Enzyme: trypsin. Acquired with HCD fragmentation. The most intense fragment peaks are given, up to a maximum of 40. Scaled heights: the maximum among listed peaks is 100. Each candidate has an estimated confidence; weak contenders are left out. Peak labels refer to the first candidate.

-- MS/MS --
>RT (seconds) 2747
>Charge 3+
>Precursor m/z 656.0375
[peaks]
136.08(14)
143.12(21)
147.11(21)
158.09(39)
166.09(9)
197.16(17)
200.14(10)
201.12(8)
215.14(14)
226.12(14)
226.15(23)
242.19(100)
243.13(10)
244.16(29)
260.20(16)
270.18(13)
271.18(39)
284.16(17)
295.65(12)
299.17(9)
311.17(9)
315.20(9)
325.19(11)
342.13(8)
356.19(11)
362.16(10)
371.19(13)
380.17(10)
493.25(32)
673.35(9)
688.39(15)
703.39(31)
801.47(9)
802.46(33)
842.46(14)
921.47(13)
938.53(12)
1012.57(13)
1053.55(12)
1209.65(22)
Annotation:
- 147.11: y1
- 260.20: y2
- 688.39: y6
- 801.47: y7
- 938.53: y8
- 1053.55: y9
- 1209.65: y11
- 270.18: b2
- 242.19: a2
- 371.19: int. VGVD
Peptide: [Carbamidomethyl]-VISTLSVGVDHLALDEIK 35%
Measured neutral mass: 1965.091 Da